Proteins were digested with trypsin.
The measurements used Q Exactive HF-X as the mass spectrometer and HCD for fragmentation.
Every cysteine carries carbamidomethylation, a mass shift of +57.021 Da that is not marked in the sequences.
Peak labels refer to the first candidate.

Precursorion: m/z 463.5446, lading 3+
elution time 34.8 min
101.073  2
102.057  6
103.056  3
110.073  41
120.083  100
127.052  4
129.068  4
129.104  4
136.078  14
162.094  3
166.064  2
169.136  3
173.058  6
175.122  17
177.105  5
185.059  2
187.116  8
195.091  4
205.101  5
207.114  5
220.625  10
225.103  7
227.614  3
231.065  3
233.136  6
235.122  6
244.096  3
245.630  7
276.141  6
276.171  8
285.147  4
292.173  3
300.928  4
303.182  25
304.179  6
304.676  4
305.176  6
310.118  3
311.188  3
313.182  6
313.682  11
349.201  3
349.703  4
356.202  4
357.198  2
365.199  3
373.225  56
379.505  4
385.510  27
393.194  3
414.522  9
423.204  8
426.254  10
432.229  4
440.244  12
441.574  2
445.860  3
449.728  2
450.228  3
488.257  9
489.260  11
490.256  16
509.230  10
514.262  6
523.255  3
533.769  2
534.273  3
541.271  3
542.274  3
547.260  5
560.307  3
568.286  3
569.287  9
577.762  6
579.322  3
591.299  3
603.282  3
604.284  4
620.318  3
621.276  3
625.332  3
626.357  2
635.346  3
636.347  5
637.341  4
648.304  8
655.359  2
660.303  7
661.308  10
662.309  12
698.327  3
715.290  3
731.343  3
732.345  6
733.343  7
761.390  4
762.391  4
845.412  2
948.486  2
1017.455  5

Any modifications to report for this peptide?
The answer is no.

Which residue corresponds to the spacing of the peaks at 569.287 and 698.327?
The distance between the peaks is 129.040, which fits the residue mass of glutamate (E), 129.043.

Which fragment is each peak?
- 175.12: y1
- 303.18: y3
- 440.24: y4
- 220.63: y4²⁺
- 569.29: y5
- 285.15: y5²⁺
- 698.33: y6
- 423.20: y7²⁺
- 1017.46: y9
- 509.23: y9²⁺
- 577.76: y10²⁺
- 385.51: y10³⁺
- 621.28: y11²⁺
- 414.52: y11³⁺
- 276.14: y5-H2O²⁺
- 207.11: a2
- 310.12: internal HGD
- 102.06: E immonium
- 110.07: H immonium
- 120.08: F immonium

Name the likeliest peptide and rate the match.
FSHGDFEEHGAR
Confidence: confident